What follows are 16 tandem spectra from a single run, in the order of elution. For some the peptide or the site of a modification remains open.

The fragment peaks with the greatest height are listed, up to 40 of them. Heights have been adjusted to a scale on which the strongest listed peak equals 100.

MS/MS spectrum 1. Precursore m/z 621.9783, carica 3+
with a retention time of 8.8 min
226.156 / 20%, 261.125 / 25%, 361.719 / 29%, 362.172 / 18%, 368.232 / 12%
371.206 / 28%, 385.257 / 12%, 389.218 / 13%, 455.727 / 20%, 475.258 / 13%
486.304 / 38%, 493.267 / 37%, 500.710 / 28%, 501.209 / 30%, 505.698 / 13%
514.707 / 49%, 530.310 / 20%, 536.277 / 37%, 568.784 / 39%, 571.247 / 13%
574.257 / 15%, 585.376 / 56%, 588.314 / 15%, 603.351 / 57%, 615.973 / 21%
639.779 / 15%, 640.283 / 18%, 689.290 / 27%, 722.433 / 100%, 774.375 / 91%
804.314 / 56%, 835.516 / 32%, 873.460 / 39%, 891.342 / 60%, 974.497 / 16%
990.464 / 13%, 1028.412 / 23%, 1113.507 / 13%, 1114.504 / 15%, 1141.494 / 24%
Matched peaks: y6 722.433, b8 891.342, y5 585.376, b7 804.314, b9++ 514.707, y4 486.304, y7 835.516, y6++ 361.719, b6 689.290, b10 1141.494, b9 1028.412, parent-NH3+++ 615.973, y9++ 530.310, b11++ isotope 640.283, b11++ 639.779, b5 574.257, b10++ 571.247, b9-H2O++ 505.698, y3-NH3 368.232, y3 385.257
Candidate peptides:
* RSNTDDDSHLHVTPIR at M+1 (99%)
Monoisotopic mass: 1861.9031 Da; Protein: EGF-like domain-containing protein (LOC113523011, A0A6J3C0D9); Protein positions: 266-281; Stretches of unproven order: R1-D5, P14-R16

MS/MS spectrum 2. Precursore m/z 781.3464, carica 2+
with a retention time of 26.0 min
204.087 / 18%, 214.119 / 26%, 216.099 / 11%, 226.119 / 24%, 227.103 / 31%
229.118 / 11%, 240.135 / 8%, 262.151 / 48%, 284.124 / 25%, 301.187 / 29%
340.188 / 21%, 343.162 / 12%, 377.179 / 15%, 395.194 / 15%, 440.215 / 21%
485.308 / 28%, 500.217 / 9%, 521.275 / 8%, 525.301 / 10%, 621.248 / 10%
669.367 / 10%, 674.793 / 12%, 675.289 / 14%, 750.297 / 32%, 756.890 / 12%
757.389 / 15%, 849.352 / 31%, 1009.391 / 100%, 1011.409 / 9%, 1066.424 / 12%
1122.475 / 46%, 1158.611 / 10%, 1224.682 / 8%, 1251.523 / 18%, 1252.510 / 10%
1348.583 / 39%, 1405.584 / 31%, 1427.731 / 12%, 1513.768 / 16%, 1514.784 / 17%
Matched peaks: y8 1009.391, y2 262.151, y9 1122.475, y11 1348.583, y6 750.297, PE internal 227.103, y7 849.352, y12 1405.584, b2 214.119, GPE internal 284.124, b4 440.215, PEI internal 340.188, y10 1251.523, y3 377.179, y11++ isotope 675.289, y11++ 674.793, VE internal 229.118, y5 621.248, PEIC(cam) internal 500.217
Candidate peptides:
* (cam)-VGPEIC(cam)VEEDDSR (85%)
Monoisotopic mass: 1560.6726 Da; Precursor error: +3.6 ppm; Protein: Apolipophorin isoform X1 (LOC113521068, A0A6J1X726); Protein positions: 122-134; Stretches of unproven order: E9-D10, S12-R13

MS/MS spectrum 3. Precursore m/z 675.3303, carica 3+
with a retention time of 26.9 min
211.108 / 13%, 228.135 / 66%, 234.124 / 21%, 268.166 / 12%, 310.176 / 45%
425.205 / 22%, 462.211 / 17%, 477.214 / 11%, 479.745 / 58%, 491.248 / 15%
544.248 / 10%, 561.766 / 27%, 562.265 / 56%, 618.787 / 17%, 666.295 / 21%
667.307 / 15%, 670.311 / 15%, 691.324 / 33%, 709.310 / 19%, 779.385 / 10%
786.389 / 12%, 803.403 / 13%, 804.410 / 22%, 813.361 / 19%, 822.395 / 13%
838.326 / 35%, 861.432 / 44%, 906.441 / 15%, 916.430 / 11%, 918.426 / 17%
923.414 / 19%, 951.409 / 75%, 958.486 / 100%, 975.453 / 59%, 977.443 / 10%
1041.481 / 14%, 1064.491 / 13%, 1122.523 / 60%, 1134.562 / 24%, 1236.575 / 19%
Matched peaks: y10 958.486, b9 951.409, GGI internal 228.135, y10++ 479.745, y9 861.432, b8 838.326, y7 691.324, y8 804.410, a9 923.414, y5 491.248, b10 1064.491, IPG internal 268.166, y8-H2O 786.389, b4 477.214
Candidate peptides:
* NQPHC(cam)SGGIIPGLAESDAAK at M+2 (90%)
Monoisotopic mass: 2020.9636 Da; Protein: Pancreatic triacylglycerol lipase-like (LOC113512164, A0A6J1WDS4); Protein positions: 251-270; Stretches of unproven order: N1-H4, C5-G8, A14-E15, S16-K20

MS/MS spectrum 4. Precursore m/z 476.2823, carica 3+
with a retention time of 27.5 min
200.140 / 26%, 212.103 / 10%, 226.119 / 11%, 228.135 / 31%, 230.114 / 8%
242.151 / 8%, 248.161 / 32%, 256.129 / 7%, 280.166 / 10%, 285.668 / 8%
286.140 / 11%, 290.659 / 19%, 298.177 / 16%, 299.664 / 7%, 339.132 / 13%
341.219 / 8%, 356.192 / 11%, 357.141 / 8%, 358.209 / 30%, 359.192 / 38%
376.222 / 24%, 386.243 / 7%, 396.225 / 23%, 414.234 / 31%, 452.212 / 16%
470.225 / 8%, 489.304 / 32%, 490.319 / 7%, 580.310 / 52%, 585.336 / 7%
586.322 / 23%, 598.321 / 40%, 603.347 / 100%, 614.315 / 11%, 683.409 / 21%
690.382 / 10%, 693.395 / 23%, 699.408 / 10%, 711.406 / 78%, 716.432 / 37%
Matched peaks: y5 603.347, b6 711.406, b5-H2O 580.310, b5 598.321, y3-NH3 359.192, y6 716.432, y4 489.304, y2 248.161, LN internal 228.135, b3 414.234, y3-H2O 358.209, LN-CO internal 200.140, y3 376.222, y5-NH3 586.322, b3-H2O 396.225, b6-H2O 693.395, a6 683.409, b5-H2O++ 290.659, PSL internal 298.177, NIQ internal 356.192, QT-H2O internal 212.103, y6-NH3 699.408, PSL-H2O internal 280.166, LLN internal 341.219, IQ internal 242.151, QT internal 230.114, y5-H2O 585.336, a3 386.243, b5++ 299.664
Candidate peptides:
* (cam)-KLDPSLLNIQTK (55%)
* K(cam)LDPSLLNIQTK (10%)
* KLD(cam)PSLLNIQTK (5%)
Same sequence; the site is what is uncertain.

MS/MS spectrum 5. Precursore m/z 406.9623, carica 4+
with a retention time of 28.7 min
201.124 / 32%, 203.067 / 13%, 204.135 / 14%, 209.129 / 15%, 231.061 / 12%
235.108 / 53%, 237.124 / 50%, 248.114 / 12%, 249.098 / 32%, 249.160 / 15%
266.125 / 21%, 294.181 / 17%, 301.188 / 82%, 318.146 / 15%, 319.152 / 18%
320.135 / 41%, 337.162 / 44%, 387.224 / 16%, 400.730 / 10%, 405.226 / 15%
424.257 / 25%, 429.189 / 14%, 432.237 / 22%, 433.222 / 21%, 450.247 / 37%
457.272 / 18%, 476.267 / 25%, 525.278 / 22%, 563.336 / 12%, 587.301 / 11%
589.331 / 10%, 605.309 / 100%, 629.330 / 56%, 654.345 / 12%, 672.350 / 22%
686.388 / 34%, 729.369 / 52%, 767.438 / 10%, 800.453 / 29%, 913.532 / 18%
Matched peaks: -
Candidate peptides: no confident match

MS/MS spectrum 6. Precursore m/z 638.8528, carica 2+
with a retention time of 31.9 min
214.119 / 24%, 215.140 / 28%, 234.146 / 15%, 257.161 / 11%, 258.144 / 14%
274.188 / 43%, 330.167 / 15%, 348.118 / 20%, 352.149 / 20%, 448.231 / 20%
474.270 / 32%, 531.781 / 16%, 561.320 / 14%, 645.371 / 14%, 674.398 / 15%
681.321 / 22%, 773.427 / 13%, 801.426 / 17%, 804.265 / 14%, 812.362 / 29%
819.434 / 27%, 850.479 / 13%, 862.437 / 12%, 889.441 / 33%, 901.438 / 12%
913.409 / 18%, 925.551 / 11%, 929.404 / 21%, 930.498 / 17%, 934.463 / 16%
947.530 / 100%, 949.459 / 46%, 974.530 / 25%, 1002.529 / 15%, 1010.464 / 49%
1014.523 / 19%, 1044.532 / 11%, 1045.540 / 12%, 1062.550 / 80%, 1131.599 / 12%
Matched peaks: -
Candidate peptides: unknown

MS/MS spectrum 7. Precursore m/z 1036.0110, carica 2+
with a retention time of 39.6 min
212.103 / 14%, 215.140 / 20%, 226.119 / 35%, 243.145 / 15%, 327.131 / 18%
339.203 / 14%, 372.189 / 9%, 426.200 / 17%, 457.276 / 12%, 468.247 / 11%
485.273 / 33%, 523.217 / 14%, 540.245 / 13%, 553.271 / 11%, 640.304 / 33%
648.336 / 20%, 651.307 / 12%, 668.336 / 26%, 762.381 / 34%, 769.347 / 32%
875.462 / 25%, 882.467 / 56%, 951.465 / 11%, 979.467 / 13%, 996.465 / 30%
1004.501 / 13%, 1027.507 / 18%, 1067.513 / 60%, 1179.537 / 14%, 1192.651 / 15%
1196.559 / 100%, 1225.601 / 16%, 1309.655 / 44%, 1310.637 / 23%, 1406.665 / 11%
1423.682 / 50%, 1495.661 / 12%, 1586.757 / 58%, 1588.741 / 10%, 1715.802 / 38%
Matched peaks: y10 1196.559, y9 1067.513, y13 1586.757, y12 1423.682, y11 1309.655, y14 1715.802, b6 762.381, b4 485.273, y5 640.304, y6 769.347, y8 996.465, b7 875.462, b5 648.336, parent-NH3++ 1027.507, GK(cam) internal 243.145, b3-NH3 339.203, y10-NH3 1179.537, y16++ 979.467, b8 1004.501, a4 457.276, b4-NH3 468.247, y4 553.271, y12-NH3 1406.665, GK(cam)E internal 372.189
Candidate peptides:
* IGK(cam)EYNIEANIESYTNR (65%)
* (cam)-IGKEYNIEANIESYTNR (5%)
Same sequence; the site is what is uncertain.

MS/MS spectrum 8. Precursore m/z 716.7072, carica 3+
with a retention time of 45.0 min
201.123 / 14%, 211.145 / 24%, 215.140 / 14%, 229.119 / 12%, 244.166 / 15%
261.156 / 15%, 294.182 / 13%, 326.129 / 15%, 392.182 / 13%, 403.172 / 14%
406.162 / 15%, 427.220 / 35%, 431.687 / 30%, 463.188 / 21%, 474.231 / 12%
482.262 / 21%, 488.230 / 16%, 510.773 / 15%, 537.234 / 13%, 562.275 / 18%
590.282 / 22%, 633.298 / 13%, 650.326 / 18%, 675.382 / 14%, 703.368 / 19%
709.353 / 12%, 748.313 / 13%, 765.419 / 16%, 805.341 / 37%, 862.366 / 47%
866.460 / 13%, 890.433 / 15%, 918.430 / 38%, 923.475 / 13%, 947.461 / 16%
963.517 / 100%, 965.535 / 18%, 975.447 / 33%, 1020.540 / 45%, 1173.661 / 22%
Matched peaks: y8 963.517, b7 862.366, PTLD internal 427.220, b8 975.447, b7++ 431.687, IP internal 211.145, y10 1173.661, PTLDY internal 590.282, y8++ 482.262, b3 463.188, PTLDYL internal 703.368, b8++ 488.230, a8 947.461, y6 765.419, b2 326.129, y2 261.156, TL internal 215.140, LD-CO internal 201.123, b6 748.313, b5 633.298, y7 866.460, LDY internal 392.182, LD internal 229.119
Candidate peptides:
* (cam)-MHHVADNIPIPTLDYLNK (25%)
* MH(cam)HVADNIPIPTLDYLNK (10%)
* M(cam)HHVADNIPIPTLDYLNK (5%)
Same sequence; the site is what is uncertain.

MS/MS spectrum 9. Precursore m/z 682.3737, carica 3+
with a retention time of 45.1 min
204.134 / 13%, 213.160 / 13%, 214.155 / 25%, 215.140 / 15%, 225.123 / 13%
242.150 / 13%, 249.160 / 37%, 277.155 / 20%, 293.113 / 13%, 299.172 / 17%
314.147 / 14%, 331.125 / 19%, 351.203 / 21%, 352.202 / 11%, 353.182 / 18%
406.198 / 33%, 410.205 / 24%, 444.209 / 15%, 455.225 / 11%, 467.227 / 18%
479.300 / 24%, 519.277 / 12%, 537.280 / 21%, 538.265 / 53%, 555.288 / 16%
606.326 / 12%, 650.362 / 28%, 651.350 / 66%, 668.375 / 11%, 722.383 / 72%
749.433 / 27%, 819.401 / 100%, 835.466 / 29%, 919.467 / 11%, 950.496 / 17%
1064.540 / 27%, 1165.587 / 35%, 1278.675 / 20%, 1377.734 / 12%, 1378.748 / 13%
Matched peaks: -
Candidate peptides: not identified

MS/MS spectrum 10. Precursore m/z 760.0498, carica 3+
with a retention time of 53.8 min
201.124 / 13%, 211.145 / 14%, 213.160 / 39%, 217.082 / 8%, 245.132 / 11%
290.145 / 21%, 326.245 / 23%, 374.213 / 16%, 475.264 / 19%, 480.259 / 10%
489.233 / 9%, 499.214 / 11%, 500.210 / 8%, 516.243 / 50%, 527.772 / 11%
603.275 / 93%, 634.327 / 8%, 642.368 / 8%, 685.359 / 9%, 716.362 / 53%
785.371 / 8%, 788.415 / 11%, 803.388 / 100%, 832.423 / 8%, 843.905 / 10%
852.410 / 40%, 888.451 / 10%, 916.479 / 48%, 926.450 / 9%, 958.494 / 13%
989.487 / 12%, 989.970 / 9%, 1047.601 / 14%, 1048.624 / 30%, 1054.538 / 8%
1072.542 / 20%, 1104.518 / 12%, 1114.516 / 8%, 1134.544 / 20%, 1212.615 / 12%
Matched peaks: y7 803.388, y5 603.275, y6 716.362, y4 516.243, y8 916.479, b2 213.160, b3 326.245, y2 290.145, y10 1134.544, b12 1072.542, LS internal 201.124, b14-H2O 1212.615, IM internal 245.132, y4-NH3 499.214, y7-H2O 785.371, b12-H2O 1054.538, b6 642.368
Candidate peptides:
* VIIMGQGSGASAASMLSLSPEDR at M+1 (99%)
Monoisotopic mass: 2276.1141 Da; Protein: Carboxylesterase 5A isoform X1 (LOC113518862, A0A6J1WV80); Protein positions: 211-233; Stretches of unproven order: V1-I2, M4-Q6, G7-A12, S14-M15, P20-E21, D22-R23

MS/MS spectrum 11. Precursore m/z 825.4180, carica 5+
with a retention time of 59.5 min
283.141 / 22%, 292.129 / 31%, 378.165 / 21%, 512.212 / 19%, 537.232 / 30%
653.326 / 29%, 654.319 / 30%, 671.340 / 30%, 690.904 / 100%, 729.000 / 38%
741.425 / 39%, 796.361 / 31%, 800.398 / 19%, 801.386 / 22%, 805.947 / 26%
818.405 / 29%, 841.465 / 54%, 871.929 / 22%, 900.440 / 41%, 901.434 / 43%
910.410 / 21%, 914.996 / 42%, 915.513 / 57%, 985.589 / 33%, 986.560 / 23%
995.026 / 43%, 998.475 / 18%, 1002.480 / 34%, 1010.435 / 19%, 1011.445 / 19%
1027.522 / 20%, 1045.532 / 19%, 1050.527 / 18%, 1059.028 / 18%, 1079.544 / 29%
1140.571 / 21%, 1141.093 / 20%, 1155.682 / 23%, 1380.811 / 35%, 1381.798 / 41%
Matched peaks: y13++ 690.904, y16++ 841.465, y18++ 995.026, y17++ 914.996, y14++ 741.425, y13 1380.811, y9 985.589, YQ internal 292.129, b7-NH3 654.319, b7 671.340, b8 818.405, b7-H2O 653.326, y15++ 805.947, y11 1155.682, PGQ internal 283.141, b8-NH3 801.386, y20++ 1140.571, b10-H2O 1027.522, b8-H2O 800.398, b10 1045.532, PGQND internal 512.212, y19-NH3++ 1050.527, y19++ 1059.028
Candidate peptides:
* QGEGSLVFINPGQNDQGVYQC(cam)FAETPQGIASTRPINVK at M+3 (85%)
Monoisotopic mass: 4119.0120 Da; Stretches of unproven order: Q1-V7, I9-N10, P11-V18, P26-Q27, G28-I29, A30-K38

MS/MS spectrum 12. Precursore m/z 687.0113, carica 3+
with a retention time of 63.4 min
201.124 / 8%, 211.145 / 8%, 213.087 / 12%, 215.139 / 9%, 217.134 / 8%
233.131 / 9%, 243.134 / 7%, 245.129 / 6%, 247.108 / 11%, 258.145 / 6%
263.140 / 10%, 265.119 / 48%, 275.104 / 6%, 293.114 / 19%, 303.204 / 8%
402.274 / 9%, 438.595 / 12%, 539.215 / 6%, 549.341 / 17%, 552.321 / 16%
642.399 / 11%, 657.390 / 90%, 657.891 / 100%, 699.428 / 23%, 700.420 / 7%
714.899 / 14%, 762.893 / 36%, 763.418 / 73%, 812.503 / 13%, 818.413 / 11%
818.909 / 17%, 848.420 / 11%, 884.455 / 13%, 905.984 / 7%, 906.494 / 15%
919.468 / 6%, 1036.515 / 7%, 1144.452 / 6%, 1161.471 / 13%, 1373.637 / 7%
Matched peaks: a2 265.119, y13++ 762.893, b2 293.114, y14-NH3++ 818.909, y5 549.341, b9 1161.471, y14-H2O++ 818.413, y4 402.274, y3 303.204, b11 1373.637, b2-H2O 275.104, b9-NH3 1144.452
Candidate peptides:
* EYLEPYTQDVLHFVGVK plus a sodium ion in place of a proton (+21.982 Da), site not determined (40%)

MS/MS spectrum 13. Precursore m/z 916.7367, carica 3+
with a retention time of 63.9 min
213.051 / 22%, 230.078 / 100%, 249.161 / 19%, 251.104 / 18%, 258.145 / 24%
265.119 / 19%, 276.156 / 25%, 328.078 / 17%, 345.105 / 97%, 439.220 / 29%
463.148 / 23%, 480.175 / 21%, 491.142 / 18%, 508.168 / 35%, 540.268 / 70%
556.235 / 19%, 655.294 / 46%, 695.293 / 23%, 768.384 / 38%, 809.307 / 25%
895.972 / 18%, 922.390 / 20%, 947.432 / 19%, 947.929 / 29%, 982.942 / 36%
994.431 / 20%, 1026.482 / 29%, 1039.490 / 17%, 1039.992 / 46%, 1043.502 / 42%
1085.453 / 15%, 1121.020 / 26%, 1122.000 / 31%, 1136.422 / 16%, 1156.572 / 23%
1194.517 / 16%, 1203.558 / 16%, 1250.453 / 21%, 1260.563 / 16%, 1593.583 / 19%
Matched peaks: b2 230.078, b3 345.105, y4 540.268, y5 655.294, y8 1043.502, y6 768.384, y17++ 982.942, b4 508.168, y8-NH3 1026.482, y3 439.220, y16++ isotope 947.929, y19++ 1121.020, y2 276.156, y2-H2O 258.145, b2-NH3 213.051, a4 480.175, b11 1250.453, y16++ 947.432, TY internal 265.119, b4-NH3 491.142, b3-NH3 328.078, y18++ 1039.490, b10 1136.422
Candidate peptides:
* NDDYYLASGDNINDIQFIDTYEK plus a sodium ion in place of a proton (+21.982 Da), site not determined (90%)
Protein: Arylphorin (LOC113516268, Q24995); Protein positions: 317-339

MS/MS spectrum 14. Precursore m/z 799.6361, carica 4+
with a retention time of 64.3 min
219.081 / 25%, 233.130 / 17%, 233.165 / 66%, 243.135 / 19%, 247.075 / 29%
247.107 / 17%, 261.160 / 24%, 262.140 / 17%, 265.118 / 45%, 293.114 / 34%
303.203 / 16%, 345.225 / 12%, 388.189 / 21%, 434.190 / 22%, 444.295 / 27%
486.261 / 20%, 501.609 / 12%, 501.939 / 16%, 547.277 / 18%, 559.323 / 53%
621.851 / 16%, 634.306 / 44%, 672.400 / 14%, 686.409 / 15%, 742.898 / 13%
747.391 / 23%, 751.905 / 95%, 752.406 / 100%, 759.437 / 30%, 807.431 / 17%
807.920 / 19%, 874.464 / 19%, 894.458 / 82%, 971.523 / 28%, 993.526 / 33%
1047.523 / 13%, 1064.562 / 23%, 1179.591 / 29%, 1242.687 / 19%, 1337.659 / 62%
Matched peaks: y5 559.323, y7 759.437, b2 247.075, y9 971.523, y4 444.295, a2 219.081, y9++ 486.261, y8 874.464, y6 672.400, y20-NH3++ 1047.523, y3 345.225
Candidate peptides:
* DMIDQGFYITNTGEHVSINSPDSIDVLGR at M+2 (75%)
* DMIDQGFYITNTGEHVSIN(deam)SPDSIDVLGR at M+1 (5%)
* DMIDQGFYITN(deam)TGEHVSINSPDSIDVLGR at M+1 (5%)
A deamidated peptide is hard to tell from a heavier isotope of the unmodified one.

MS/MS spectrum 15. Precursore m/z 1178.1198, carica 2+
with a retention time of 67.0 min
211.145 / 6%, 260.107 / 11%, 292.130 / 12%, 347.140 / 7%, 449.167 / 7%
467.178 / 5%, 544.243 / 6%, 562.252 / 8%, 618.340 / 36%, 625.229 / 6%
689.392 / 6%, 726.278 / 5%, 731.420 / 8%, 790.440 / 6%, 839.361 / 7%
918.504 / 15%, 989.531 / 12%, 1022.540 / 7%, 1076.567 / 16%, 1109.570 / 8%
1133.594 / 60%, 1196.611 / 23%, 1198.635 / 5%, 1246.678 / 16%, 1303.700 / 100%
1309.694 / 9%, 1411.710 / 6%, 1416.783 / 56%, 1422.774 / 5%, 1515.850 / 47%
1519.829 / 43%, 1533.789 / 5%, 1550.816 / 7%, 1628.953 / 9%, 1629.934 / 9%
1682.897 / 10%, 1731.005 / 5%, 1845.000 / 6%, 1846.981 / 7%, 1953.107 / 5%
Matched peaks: y15 1303.700, y13 1133.594, y16 1416.783, y17 1515.850, y14 1246.678, y12 1076.567, y10 918.504, y11 989.531, b2 260.107, b3 347.140, b7 839.361, y7 689.392, b5 625.229, y8 790.440, y20 1845.000, SYDT internal 467.178, b6 726.278
Candidate peptides:
* MQSYDTIVIGLGSAGATAASTLAR at M+1 (90%)
Monoisotopic mass: 2353.1948 Da; Protein: Spermine oxidase-like isoform X1 (LOC113510349, A0ABM3MB18); Protein positions: 42-65; Stretches of unproven order: M1-Q2, G15-A16, A18-R24

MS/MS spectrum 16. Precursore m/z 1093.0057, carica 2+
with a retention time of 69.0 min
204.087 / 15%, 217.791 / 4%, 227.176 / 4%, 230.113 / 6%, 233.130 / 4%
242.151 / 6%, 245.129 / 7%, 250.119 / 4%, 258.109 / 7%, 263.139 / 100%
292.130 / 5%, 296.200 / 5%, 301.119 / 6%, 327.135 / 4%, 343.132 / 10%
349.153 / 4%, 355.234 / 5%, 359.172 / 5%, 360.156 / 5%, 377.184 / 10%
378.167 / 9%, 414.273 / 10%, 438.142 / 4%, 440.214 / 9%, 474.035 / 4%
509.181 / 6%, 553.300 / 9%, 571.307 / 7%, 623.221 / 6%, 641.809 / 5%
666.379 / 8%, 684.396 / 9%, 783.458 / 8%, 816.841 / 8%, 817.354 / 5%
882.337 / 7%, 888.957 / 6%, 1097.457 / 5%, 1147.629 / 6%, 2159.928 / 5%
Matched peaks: y2 263.139, y3 377.184, b5-H2O 553.300, b6 684.396, b6-H2O 666.379, b7 783.458, QE internal 258.109, b5 571.307, y2-H2O 245.129, C(cam)NYA internal 509.181, QE-CO internal 230.113, LQ internal 242.151, b3 355.234, y3-H2O 359.172, y3-NH3 360.156, b2 227.176, C(cam)NY internal 438.142, NYA internal 349.153
Candidate peptides:
* ILQESIVEEC(cam)VC(cam)NYANPF (90%)
Monoisotopic mass: 2183.9867 Da; Precursor error: +4.6 ppm; Specificity: one end was not made by the enzyme; Stretches of unproven order: E4-S5, E8-A15, P17-F18

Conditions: The sample analysed here came from Galleria mellonella. Sample conditions: material: saliva; time: larva; medium: beeswax. The proteins had been digested by trypsin. Spectra from Q Exactive HF.